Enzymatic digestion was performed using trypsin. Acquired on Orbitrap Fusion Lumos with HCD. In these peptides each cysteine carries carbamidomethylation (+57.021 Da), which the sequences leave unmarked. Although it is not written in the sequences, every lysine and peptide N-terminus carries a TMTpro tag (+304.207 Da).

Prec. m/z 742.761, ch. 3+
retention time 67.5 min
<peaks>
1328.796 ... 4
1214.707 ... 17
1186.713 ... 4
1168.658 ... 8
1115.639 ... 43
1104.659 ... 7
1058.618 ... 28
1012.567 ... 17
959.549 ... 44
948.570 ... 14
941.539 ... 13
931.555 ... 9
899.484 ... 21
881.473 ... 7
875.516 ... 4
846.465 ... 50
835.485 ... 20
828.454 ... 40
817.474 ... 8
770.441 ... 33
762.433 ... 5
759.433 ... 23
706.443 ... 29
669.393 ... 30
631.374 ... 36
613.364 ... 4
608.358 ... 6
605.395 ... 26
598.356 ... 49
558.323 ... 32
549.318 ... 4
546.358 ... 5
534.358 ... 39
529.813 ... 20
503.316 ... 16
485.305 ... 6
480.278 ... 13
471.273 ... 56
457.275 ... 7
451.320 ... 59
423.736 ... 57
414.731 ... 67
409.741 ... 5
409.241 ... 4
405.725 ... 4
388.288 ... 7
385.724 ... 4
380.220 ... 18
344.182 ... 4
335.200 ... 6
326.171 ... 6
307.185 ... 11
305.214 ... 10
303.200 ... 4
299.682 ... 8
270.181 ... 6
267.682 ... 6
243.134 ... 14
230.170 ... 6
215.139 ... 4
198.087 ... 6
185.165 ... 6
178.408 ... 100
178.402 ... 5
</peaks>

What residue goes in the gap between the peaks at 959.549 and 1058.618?
The two peaks differ by 99.069; this matches valine (V), residue mass 99.068.

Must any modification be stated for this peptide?
Yes, this peptide has oxidation on M14.

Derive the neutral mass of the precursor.
Using (m/z − 1.00728) × 3, the mass is 2225.261 Da.

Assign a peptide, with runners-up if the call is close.
PTQQSLVGVLETAM[Oxidation]K
Match probability: 99%

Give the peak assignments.
215.139 is int LE-CO | 243.134 is int LE | 267.682 is y2-CH4SO++ | 270.181 is int LVG | 299.682 is y2++ | 303.200 is y3-CH4SO++ | 305.214 is intact tag | 326.171 is int LET-H2O | 335.200 is y3++ | 344.182 is int LET | 385.724 is y4++ | 451.320 is y1 | 485.305 is b2-H2O | 503.316 is b2 | 534.358 is y2-CH4SO | 598.356 is y2 | 605.395 is y3-CH4SO | 613.364 is b3-H2O | 631.374 is b3 | 669.393 is y3 | 706.443 is y4-CH4SO | 759.433 is b4 | 770.441 is y4 | 828.454 is b5-H2O | 835.485 is y5-CH4SO | 846.465 is b5 | 881.473 is y5-H2O | 899.484 is y5 | 931.555 is a6 | 941.539 is b6-H2O | 948.570 is y6-CH4SO | 959.549 is b6 | 1012.567 is y6 | 1058.618 is b7 | 1104.659 is y8-CH4SO | 1115.639 is b8 | 1168.658 is y8 | 1186.713 is a9 | 1214.707 is b9

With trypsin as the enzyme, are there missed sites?
None were missed.

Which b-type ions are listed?
b2, b3, b4, b5, b6, b7, b8 and b9.

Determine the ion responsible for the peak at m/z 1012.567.
Ion y6 is the peak at m/z 1012.567: the last 6 residues (LETAMK), charge 1+.

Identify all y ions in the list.
y1, y2, y3, y4, y5, y6 and y8.